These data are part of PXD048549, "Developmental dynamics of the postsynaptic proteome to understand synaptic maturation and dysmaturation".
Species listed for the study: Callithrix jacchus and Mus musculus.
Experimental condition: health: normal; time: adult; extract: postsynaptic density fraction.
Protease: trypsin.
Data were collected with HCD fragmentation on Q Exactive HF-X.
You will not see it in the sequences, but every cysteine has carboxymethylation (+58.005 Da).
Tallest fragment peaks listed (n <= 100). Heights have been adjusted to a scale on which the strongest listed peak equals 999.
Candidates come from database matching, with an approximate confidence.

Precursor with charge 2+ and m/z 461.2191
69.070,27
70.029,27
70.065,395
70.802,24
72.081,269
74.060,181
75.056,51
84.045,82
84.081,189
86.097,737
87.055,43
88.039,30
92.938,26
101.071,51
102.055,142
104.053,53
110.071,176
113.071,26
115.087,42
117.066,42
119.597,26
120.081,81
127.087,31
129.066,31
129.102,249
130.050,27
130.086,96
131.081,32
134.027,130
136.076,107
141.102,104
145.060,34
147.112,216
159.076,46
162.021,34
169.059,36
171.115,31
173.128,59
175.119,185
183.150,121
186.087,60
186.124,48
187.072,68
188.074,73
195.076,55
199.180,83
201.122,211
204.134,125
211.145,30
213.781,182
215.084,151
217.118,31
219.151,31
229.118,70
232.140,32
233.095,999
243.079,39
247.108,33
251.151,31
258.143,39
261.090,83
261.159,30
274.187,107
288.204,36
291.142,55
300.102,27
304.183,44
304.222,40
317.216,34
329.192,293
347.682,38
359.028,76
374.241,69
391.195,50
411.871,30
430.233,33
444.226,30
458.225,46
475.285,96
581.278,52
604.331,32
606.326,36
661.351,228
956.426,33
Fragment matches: {"a2": 233.095, "Imm-L/I": 86.097, "Imm-V": 72.081, "y1-H2O": 129.102, "y7": 661.351, "y1": 147.112, "Imm-K-NH3": 84.081, "Imm-T": 74.060, "Imm-E": 102.055, "a1": 134.027, "y2": 204.134, "y1-NH3": 130.086, "y5": 475.285, "b2": 261.090, "Imm-E-H2O": 84.045, "y4": 374.241, "y2-H2O": 186.124, "b2-H2O": 243.079, "y3": 317.216, "y6": 604.331, "b3-H2O": 300.102}
Possible identities: {"CVGETGIGK": 0.50, "CVGETGLGK": 0.50}